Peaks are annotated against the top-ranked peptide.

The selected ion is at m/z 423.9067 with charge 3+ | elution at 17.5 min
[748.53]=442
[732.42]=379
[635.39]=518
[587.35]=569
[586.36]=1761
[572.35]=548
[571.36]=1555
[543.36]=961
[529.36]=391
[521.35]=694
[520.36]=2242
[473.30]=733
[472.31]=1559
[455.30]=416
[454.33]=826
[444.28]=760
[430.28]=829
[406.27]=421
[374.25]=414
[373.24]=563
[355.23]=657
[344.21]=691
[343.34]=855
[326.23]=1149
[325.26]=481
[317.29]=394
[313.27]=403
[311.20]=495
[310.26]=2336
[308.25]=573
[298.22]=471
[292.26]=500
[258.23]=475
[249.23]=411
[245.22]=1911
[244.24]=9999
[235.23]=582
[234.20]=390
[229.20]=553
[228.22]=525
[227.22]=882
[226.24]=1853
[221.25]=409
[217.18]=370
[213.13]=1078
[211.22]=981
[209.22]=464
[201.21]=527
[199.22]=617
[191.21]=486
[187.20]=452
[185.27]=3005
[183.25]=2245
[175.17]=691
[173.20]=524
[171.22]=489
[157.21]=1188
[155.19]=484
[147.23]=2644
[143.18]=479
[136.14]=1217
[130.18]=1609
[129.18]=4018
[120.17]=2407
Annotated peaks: 129.18 y1-H2O, 147.23 y1, 226.24 y2-H2O or b2-H2O, 244.24 y2, 355.23 b3-H2O, 373.24 b3, 430.28 y4, 454.33 b4-H2O, 472.31 b4, 529.36 y5, 543.36 a5, 571.36 b5 or y11++, 586.36 y6, 587.35 y6 iso1
Hits:
* KDEVVLGVADPK, 99%
Modifications: none | Molecular formula: C56H96N14O19 | Calculated mass: 1268.6976 Da | Protein match: Nucleolar protein 56 (LOC100578005, A0A7M7GFA0) | Order taken from the database: K1-E3, V5-L6, A9-D10

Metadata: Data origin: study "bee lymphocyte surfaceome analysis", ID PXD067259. Organism of origin: Apis mellifera. Sample details: material: hemocytes; extract: cell-surface tryptic shaving peptides. Peptides were produced with trypsin as the protease. How were the spectra acquired? On Orbitrap Exploris 240, using HCD. MS2 resolution: low (0.5 m/z tolerance).